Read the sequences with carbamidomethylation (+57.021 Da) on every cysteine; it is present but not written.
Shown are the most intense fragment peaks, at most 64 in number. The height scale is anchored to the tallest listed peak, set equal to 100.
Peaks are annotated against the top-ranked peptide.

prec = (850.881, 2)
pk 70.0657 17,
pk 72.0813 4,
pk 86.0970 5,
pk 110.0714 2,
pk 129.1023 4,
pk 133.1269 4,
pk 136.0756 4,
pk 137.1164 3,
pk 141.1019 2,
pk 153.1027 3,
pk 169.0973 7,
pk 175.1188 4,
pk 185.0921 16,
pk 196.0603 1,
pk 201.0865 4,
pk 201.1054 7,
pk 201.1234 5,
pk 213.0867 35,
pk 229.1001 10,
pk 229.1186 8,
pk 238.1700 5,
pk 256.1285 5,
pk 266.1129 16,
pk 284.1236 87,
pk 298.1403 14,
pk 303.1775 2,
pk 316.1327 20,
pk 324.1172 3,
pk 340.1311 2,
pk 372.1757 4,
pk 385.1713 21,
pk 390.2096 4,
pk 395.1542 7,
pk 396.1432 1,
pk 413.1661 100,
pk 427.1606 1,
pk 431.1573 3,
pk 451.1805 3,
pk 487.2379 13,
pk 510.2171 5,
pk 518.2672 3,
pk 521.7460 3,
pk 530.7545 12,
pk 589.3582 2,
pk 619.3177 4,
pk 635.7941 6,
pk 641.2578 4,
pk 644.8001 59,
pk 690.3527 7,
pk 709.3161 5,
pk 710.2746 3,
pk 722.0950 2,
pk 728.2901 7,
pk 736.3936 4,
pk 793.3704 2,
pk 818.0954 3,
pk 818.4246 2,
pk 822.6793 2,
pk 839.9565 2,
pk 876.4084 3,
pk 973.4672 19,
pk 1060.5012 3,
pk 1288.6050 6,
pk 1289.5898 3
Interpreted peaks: y1 +R 175.1188, y3 +GA 303.1775, y4 +S 390.2096, y5 +Q 518.2672, y6 +T 619.3177, y7 +A 690.3527, y9 +GE 876.4084, y10 +P 973.4672, y10^2+ 487.2379, y11 +S 1060.5012, y11^2+ 530.7545, y13 +PM 1288.6050, y13^2+ 644.8001, y14^2+ +Q[+0.9840] 709.3161, y16^2+ +PA 793.3704, b2 +DP 213.0867, b3 +A 284.1236, b4 +Q[+0.9840] 413.1661, b5 +P 510.2171, b6 +M 641.2578, b7 +S 728.2901, y11-H2O^2+ 521.7460, y13-H2O^2+ 635.7941, b3-H2O 266.1129, b4-H2O 395.1542, b4-NH3 396.1432, b7-H2O 710.2746, a2 185.0921, a3 256.1285, a4 385.1713, int PA-CO 141.1019, int PA 169.0973, int AQ[+0.9840] 201.0865, int PM-CO 201.1054, int PM 229.1001, int PAQ[+0.9840] 298.1403, int PMS 316.1327, immonium P 70.0657
Best hit: DPAQ[+0.9840]PMSPGEATQSGAR
How sure: very high, 99%
PTMs: deamidation on Q4 | Molecular formula: C68H109N21O28S | Intensity explained: 87% | Bond coverage: 14 of 16 | Source protein: Myb-binding protein 1A (MYBBP1A, Q9BQG0) | Position in protein: 5-21 | Protein's organism: Homo sapiens | Order not fixed by the main ion series: G9-E10, G15-A16

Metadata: Source organism: Homo sapiens. The sample: strain: U2OS; material: cells; method: SILAC labelling, Q Exactive. The digest was prepared with trypsin. The data were collected using HCD fragmentation.